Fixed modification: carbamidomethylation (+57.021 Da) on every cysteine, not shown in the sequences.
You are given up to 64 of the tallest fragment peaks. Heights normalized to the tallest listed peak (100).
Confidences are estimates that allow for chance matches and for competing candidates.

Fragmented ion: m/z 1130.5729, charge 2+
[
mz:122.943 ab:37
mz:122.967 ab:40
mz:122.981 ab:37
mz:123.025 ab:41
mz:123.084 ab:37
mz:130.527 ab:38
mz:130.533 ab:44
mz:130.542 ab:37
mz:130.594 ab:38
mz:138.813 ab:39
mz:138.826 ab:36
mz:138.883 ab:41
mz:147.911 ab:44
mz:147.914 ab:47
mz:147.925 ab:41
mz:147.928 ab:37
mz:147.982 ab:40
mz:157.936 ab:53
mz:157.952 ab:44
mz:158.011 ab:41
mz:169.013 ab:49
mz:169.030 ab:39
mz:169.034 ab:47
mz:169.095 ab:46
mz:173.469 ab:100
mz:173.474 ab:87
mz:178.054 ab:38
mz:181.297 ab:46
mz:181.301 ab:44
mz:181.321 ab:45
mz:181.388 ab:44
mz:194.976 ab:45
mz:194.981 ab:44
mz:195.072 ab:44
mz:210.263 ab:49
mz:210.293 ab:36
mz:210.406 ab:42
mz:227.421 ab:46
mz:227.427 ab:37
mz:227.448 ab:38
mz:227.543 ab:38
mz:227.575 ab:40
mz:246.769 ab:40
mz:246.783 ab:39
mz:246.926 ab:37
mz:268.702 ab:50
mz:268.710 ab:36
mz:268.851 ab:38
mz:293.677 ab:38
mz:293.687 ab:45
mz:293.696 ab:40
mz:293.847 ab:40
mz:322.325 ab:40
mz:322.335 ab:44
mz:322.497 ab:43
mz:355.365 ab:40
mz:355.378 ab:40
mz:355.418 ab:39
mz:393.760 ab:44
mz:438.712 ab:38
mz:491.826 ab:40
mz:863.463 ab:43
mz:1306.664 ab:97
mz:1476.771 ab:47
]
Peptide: TYLGTFTGISNELAQSLTTSR 60%
Measured neutral mass: 2259.131 Da
Annotated peaks:
[
mz:122.943 ab:37 [unknown]
mz:122.967 ab:40 [unknown]
mz:122.981 ab:37 [unknown]
mz:123.025 ab:41 [unknown]
mz:123.084 ab:37 [unknown]
mz:130.527 ab:38 [unknown]
mz:130.533 ab:44 [unknown]
mz:130.542 ab:37 [unknown]
mz:130.594 ab:38 [unknown]
mz:138.813 ab:39 [unknown]
mz:138.826 ab:36 [unknown]
mz:138.883 ab:41 [unknown]
mz:147.911 ab:44 [unknown]
mz:147.914 ab:47 [unknown]
mz:147.925 ab:41 [unknown]
mz:147.928 ab:37 [unknown]
mz:147.982 ab:40 [unknown]
mz:157.936 ab:53 [unknown]
mz:157.952 ab:44 [unknown]
mz:158.011 ab:41 [unknown]
mz:169.013 ab:49 [unknown]
mz:169.030 ab:39 [unknown]
mz:169.034 ab:47 [unknown]
mz:169.095 ab:46 [unknown]
mz:173.469 ab:100 [unknown]
mz:173.474 ab:87 [unknown]
mz:178.054 ab:38 [unknown]
mz:181.297 ab:46 [unknown]
mz:181.301 ab:44 [unknown]
mz:181.321 ab:45 [unknown]
mz:181.388 ab:44 [unknown]
mz:194.976 ab:45 [unknown]
mz:194.981 ab:44 [unknown]
mz:195.072 ab:44 [unknown]
mz:210.263 ab:49 [unknown]
mz:210.293 ab:36 [unknown]
mz:210.406 ab:42 [unknown]
mz:227.421 ab:46 [unknown]
mz:227.427 ab:37 [unknown]
mz:227.448 ab:38 [unknown]
mz:227.543 ab:38 [unknown]
mz:227.575 ab:40 [unknown]
mz:246.769 ab:40 [unknown]
mz:246.783 ab:39 [unknown]
mz:246.926 ab:37 [unknown]
mz:268.702 ab:50 [unknown]
mz:268.710 ab:36 [unknown]
mz:268.851 ab:38 [unknown]
mz:293.677 ab:38 [unknown]
mz:293.687 ab:45 [unknown]
mz:293.696 ab:40 [unknown]
mz:293.847 ab:40 [unknown]
mz:322.325 ab:40 [unknown]
mz:322.335 ab:44 [unknown]
mz:322.497 ab:43 [unknown]
mz:355.365 ab:40 [unknown]
mz:355.378 ab:40 [unknown]
mz:355.418 ab:39 [unknown]
mz:393.760 ab:44 [unknown]
mz:438.712 ab:38 [unknown]
mz:491.826 ab:40 [unknown]
mz:863.463 ab:43 [y8]
mz:1306.664 ab:97 [y12]
mz:1476.771 ab:47 [y14]
]

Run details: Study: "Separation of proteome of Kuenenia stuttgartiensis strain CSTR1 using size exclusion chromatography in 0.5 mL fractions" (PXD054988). Species of origin: Candidatus Kuenenia stuttgartensis. French press lysis, SEC (Superdex 200, 100 mM ammonium bicarbonate), GAPDH internal standard, DTT/IAA, trypsin digestion, C18 desalting, nano-LC-MS/MS on Orbitrap Fusion, 60 min gradient. Recorded for this sample: run type: fraction series; strain: CSTR1; material: cell extract; extract: size exclusion fraction F4 (0.5 mL); fraction: F4. The proteins were cleaved with trypsin. Mass spectrometer Orbitrap Fusion, fragmentation HCD.